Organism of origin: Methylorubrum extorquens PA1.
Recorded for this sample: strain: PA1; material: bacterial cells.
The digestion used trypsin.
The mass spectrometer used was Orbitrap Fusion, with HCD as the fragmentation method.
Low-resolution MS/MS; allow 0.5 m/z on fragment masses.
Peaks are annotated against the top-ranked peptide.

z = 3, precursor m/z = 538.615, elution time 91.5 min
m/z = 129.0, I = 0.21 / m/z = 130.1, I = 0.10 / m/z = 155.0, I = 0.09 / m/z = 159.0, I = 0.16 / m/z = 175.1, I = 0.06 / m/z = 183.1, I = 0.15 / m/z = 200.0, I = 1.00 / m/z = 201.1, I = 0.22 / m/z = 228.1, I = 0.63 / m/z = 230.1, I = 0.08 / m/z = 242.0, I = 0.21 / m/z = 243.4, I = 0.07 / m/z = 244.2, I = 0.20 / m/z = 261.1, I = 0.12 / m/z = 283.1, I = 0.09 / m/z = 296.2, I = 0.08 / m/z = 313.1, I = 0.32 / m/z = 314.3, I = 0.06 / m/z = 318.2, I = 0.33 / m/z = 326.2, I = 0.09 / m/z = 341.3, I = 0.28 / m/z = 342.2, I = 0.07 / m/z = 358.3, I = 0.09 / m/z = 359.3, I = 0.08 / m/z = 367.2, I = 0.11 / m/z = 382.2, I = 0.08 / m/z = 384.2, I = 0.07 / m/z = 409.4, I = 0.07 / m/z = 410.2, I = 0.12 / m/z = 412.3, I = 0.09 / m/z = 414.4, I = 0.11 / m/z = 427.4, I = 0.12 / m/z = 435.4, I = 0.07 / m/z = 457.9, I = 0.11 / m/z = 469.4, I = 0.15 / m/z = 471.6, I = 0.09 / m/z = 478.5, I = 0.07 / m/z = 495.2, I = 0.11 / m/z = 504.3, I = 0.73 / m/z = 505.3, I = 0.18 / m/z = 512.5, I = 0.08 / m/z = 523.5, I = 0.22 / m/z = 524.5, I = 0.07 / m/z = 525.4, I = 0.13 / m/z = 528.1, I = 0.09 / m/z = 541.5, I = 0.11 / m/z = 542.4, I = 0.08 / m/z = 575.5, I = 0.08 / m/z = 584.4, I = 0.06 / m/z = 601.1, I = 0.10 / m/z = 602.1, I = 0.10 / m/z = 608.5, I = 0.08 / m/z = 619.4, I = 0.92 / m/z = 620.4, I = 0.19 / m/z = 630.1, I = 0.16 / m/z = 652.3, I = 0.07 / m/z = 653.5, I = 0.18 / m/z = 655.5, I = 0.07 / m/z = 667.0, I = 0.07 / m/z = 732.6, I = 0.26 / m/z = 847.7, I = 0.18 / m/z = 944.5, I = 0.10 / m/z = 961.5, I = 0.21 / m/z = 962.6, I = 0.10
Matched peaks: y2 261.1, y3 318.2, y4 504.3, y5 619.4, y6 732.6, y8 961.5, b2 228.1, b3 341.3, b4 469.4, b6 653.5, b7++ 384.2, a2 200.0, a3 313.1, a5 512.5, W immonium 159.0, y4 M+1 505.3, y5 M+1 620.4, y8 M+1 962.6
Suggested sequence: NIIQALNDLDWGNK
Probability: 0.99
Elemental formula: C71H112N20O23; Matched intensity: 55%; Bond coverage: 10 of 13; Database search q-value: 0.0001; Protein: CoA ester lyase (mclA, P71503); Organism: Methylorubrum extorquens; Neutral mass: 1612.823 Da; Stretches of unproven order: N1-I2, A5-L6, N13-K14